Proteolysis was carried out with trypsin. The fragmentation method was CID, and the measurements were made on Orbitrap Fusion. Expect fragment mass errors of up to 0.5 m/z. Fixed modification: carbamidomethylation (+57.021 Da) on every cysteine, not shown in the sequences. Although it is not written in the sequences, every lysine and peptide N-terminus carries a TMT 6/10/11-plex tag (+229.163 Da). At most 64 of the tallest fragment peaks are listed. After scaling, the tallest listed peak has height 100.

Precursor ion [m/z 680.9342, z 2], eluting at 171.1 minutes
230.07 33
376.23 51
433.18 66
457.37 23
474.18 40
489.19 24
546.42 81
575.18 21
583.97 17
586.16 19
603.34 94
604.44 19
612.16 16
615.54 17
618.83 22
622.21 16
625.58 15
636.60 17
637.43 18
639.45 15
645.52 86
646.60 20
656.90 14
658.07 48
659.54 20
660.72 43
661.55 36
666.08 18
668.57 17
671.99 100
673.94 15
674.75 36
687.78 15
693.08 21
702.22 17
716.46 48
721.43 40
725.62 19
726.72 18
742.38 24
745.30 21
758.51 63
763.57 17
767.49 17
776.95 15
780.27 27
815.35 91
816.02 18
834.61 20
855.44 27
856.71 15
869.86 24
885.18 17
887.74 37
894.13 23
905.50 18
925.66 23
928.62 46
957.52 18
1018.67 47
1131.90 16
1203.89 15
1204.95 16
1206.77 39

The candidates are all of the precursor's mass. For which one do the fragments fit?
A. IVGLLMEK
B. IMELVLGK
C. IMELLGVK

IMELVLGK, candidate B. Count the b and y ions that match: 6 for A, 12 for B and 8 for C.

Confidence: 0.99
Fragment assignments:
376.23: y1
433.18: y2
474.18: b2
546.42: y3
603.34: b3
604.44: b3+i
645.52: y4
646.60: y4+i
671.99: prec-H2O²⁺
716.46: b4
758.51: y5
887.74: y6
928.62: b6
1018.67: y7